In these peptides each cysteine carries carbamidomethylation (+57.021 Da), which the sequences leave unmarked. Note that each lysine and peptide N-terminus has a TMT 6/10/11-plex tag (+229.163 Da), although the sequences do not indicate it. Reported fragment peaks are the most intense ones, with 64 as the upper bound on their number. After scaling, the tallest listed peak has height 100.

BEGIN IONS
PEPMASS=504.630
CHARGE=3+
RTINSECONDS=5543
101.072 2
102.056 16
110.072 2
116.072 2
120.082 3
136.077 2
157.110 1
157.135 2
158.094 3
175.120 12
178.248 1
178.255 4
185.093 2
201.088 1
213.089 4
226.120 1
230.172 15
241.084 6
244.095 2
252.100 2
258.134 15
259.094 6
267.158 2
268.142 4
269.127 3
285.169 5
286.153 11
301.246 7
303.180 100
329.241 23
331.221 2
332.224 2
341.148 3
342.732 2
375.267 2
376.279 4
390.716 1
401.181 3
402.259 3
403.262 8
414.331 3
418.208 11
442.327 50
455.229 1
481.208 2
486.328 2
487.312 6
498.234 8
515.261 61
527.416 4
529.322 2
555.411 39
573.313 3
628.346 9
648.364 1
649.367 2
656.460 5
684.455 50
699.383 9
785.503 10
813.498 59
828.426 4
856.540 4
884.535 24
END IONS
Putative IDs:
#1 VLIEEALPDQR (confidence 99%)
Chemical formula: C64[13C]4H115N16[15N]O21; Theoretical neutral mass: 1510.8558 Da; Intensity explained: 89%; Bond coverage: 10 of 10; Protein: Ribosomal protein uS12 methylthiotransferase RimO (rimO, Q24W37); Taxon: Desulfitobacterium hafniense; Observed mass: 1510.868 Da; Stretches of unproven order: none
Interpreted peaks: 303.180 (y2), 515.261 (y4), 813.498 (b5), 684.455 (b4), 442.327 (b2), 555.411 (b3), 884.535 (b6), 329.241 (b1), 102.056 (imm(E)), 258.134 (y4(2+)), 230.172 (cleaved tag), 175.120 (y1), 286.153 (y2-NH3), 418.208 (y3), 785.503 (a5), 628.346 (y5), 699.383 (y6), 498.234 (y4-NH3), 301.246 (a1), 241.084 (internal EE-H2O), 259.094 (internal EE), 285.169 (y2-H2O), 656.460 (a4), 213.089 (internal PD), 856.540 (a6), 527.416 (a3), 828.426 (y7), 414.331 (a2), 341.148 (internal PDQ), 158.094 (y1-NH3), 401.181 (y3-NH3), 244.095 (internal DQ), 185.093 (internal PD-CO), 101.072 (imm(Q)), 201.088 (internal EA), 157.110 (y1-H2O)

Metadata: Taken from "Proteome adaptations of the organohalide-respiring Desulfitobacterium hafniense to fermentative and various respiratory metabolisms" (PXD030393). The analysed material came from Desulfitobacterium hafniense DCB-2. Cell pellets sonicated, SDS-solubilised, FASP digestion with Lys-C/trypsin, TMT10plex labelling, pooled, OFF-Gel fractionation into 12 fractions; nano RP C18 LC on Orbitrap Fusion Lumos, top-speed DDA with HCD. The peptides result from digestion with trypsin. The mass spectrometer used was Orbitrap Fusion Lumos, with HCD as the fragmentation method.